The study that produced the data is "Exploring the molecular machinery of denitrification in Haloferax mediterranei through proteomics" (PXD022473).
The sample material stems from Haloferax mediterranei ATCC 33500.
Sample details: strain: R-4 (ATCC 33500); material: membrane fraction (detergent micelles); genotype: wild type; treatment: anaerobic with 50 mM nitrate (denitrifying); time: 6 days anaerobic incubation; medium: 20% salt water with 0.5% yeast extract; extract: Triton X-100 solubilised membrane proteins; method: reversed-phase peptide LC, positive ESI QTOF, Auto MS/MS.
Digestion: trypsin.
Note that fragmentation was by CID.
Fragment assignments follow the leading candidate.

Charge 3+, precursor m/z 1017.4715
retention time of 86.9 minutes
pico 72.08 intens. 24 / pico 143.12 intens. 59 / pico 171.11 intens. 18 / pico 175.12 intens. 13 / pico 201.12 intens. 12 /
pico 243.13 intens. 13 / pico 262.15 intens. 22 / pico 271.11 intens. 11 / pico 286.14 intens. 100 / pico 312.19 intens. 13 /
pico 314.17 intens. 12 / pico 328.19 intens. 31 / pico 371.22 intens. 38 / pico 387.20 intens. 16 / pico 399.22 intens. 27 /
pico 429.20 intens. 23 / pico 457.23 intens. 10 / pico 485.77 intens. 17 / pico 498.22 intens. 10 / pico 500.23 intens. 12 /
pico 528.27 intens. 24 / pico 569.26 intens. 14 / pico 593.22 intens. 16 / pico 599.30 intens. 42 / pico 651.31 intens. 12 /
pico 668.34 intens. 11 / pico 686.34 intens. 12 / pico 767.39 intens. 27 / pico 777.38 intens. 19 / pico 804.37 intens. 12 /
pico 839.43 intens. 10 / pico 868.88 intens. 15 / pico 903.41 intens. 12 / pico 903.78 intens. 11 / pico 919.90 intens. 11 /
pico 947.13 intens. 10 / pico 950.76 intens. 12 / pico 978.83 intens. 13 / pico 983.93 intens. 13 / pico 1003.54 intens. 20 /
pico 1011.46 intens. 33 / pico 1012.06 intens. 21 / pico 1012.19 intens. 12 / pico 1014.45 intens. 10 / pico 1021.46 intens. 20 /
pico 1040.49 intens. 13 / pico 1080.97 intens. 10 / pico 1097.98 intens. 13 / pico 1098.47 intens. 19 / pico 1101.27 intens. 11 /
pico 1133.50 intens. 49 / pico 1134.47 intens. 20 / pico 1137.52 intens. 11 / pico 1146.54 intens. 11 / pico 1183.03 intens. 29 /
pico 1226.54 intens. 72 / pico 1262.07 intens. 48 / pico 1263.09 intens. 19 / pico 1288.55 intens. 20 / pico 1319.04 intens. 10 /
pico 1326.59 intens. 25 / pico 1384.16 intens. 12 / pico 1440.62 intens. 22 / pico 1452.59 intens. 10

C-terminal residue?
Arginine (R)

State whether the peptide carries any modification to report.
No, none to report.

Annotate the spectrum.
175.12 y1+, 262.15 y2+, 777.38 y7+, 804.37 y14++, 868.88 y15++, 983.93 y17++, 1040.49 y18++, 1097.98 y19++, 1133.50 y20++, 1183.03 y21++, 1226.54 y22++, 1262.07 y23++, 1326.59 y24++, 1440.62 y26++, 171.11 b2+, 286.14 b3+, 399.22 b4+, 528.27 b5+, 599.30 b6+, 686.34 b7+, 1137.52 b21++, 767.39 b8-H2O+, 143.12 a2+, 1011.46 p-H2O+++, 429.20 internal ADLE, 72.08 imm V, 1098.47 y19++ isotope

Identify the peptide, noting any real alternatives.
- VADLEASVADLETERDEAEETASDLESR (confidence 0.99)

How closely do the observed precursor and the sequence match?
+2.6 ppm, based on a calculated m/z of 1017.4689.

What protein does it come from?
Protein GrpE (grpE, Q9HHC2), residues 86 to 113.

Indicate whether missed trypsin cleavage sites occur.
It contains 1, located after R15.

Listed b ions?
b2, b3, b4, b5, b6, b7 and b21.